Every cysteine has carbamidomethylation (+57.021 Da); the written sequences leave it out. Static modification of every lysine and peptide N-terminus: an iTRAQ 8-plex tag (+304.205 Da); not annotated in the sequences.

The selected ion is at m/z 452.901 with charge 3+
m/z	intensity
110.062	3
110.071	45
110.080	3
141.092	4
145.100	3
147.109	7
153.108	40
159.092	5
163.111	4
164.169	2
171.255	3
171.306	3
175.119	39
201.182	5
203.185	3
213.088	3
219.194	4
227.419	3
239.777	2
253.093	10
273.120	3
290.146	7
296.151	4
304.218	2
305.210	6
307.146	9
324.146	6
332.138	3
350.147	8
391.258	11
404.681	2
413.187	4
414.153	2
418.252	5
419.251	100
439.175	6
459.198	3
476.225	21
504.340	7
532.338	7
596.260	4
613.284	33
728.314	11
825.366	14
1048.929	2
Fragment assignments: y1 +R (175.119), y2 +D (290.146), y3 +W (476.225), y4 +H (613.284), y4²⁺ (307.146), y5 +D (728.314), y6 +P (825.366), y6²⁺ (413.187), b1 +N (419.251), b2 +I (532.338), y2-NH3 (273.120), y3-NH3 (459.198), y4-NH3 (596.260), a1 (391.258), a2 (504.340), int. PD (213.088), int. DH (253.093), int. HW-CO (296.151), int. HW (324.146), int. PDH (350.147), int. DHW (439.175), immonium H (110.071), immonium W (159.092), cleaved tag (305.210)
Interpretation: NIPDHWDR (prob. 99%)
Elemental formula: C53[13C]7H89N18[15N]O17
Calculated mass: 1355.6889 Da
Share of listed intensity explained: 78%
Observed mass: 1355.681 Da

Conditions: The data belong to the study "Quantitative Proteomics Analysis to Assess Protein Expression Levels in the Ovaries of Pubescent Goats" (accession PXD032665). Biological source: Capra hircus. Sample details: strain: Anhui white goat; material: ovary; itraq mix: prepubertal and pubertal ovaries. Digestion enzyme: trypsin. Instrument = Q Exactive HF.